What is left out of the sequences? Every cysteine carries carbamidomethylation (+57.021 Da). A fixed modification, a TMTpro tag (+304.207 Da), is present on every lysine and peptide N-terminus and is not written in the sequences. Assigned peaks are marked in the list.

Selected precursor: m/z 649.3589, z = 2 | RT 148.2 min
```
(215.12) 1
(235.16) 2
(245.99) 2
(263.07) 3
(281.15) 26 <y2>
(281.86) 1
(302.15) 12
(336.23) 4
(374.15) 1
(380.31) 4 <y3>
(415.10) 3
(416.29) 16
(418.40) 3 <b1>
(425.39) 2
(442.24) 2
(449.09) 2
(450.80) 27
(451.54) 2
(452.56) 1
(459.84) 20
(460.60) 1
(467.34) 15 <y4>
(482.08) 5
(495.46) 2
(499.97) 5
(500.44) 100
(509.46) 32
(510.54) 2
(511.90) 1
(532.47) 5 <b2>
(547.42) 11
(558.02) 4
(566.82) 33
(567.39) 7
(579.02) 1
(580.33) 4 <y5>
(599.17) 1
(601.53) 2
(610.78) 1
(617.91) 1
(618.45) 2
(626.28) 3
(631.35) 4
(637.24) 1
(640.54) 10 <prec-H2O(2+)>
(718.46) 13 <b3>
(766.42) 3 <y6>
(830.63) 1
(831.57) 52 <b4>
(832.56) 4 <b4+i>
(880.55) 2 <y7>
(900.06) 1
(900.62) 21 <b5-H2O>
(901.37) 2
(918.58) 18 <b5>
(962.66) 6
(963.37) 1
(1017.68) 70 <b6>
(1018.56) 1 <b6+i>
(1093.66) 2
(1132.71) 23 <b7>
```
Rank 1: LNWLSVDF
Confidence: 99%
Other contenders: none
PTMs: only the fixed ones
Monoisotopic mass: 1296.7039 Da
Explained intensity: 45%
Bonds covered: 7 of 7
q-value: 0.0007
Cleavage: one end was not made by the enzyme
Stretches of unproven order: none

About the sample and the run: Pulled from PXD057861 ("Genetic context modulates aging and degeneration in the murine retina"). The sample was obtained from Mus musculus. Recorded for this sample: material: retina; mixed conditions: nine mouse strains at 4, 12 and 18 months, both sexes, plus pooled carrier channel. Protein digestion was performed with trypsin. Instrument: Orbitrap Eclipse, CID. Low-resolution MS/MS; allow 0.5 m/z on fragment masses.